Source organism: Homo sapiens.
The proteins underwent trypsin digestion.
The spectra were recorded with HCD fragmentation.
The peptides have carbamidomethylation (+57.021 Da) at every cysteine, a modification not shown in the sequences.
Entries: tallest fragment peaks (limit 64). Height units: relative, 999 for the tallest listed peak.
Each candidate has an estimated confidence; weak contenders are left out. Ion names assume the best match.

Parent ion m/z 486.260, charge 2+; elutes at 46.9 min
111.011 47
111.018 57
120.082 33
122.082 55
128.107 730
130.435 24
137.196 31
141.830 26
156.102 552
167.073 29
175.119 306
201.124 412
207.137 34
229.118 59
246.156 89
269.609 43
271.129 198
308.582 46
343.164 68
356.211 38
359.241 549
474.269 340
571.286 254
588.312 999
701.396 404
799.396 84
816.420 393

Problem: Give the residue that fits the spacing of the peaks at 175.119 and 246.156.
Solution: They sit 71.037 apart, and that matches alanine (A) (residue mass 71.037).

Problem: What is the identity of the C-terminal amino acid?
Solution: Arginine (R)

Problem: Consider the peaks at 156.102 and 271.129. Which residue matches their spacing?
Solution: Difference 115.027, in line with aspartate (D) (residue mass 115.027).

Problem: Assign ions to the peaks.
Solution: {"y1": 175.119, "y2": 246.156, "y3": 359.241, "y4": 474.269, "y5": 588.312, "y6": 701.396, "y7": 816.420, "b1": 156.102, "b2": 271.129, "y5-NH3": 571.286, "y7-NH3": 799.396, "a1": 128.107, "int. DL-CO": 201.124, "int. DL": 229.118, "int. DLN": 343.164}

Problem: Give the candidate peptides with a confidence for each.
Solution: [+42.0106]-LDLNDLAR - 90%

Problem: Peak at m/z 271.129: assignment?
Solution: Peak at m/z 271.129, assigned b2: the first 2 residues (LD), charge 1+.